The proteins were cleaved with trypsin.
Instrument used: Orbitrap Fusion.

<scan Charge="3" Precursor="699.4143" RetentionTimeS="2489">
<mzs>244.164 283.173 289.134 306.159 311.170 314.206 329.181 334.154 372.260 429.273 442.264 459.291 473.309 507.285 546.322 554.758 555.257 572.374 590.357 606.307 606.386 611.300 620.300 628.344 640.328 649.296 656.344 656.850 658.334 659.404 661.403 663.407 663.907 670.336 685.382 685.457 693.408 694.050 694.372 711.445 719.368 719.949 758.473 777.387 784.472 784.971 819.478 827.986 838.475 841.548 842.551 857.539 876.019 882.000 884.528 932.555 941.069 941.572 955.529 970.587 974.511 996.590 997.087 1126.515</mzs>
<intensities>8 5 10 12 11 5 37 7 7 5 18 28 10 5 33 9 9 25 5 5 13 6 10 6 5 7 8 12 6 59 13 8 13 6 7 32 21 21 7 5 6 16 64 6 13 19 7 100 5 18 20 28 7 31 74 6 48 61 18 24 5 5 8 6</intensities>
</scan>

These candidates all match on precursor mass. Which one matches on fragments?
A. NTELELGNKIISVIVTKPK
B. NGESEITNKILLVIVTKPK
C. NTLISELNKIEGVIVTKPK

C
Matched b and y ions by option: 7 for A, 6 for B and 20 for C.

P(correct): 0.99
Fragment matches: 244.16 y(2) | 372.26 y(3) | 473.31 y(4) | 572.37 y(5) | 685.46 y(6) | 841.55 y(8) | 970.59 y(9) | 606.39 y(11)^2+ | 663.41 y(12)^2+ | 719.95 y(13)^2+ | 784.47 y(14)^2+ | 827.99 y(15)^2+ | 884.53 y(16)^2+ | 941.07 y(17)^2+ | 329.18 b(3) | 442.26 b(4) | 658.33 b(6) | 507.29 b(9)^2+ | 628.34 b(11)^2+ | 656.85 b(12)^2+ | 819.48 y(15)-NH3^2+ | 876.02 y(16)-NH3^2+ | 932.56 y(17)-NH3^2+ | 311.17 b(3)-H2O | 640.33 b(6)-H2O | 693.41 precursor-H2O^3+ | 314.21 int. LIS | 663.91 y(12)^2+ M+1 | 784.97 y(14)^2+ M+1 | 941.57 y(17)^2+ M+1
Further peaks fit a co-eluting peptide: WFSDLKDFSLVVISPSKK/3 at m/z 699.38, with 334.15 b(2) | 459.29 y(4) | 546.32 y(5) | 649.30 b(5) | 659.40 y(6) | 758.47 y(7) | 777.39 b(6) | 857.54 y(8) | 1126.52 b(9)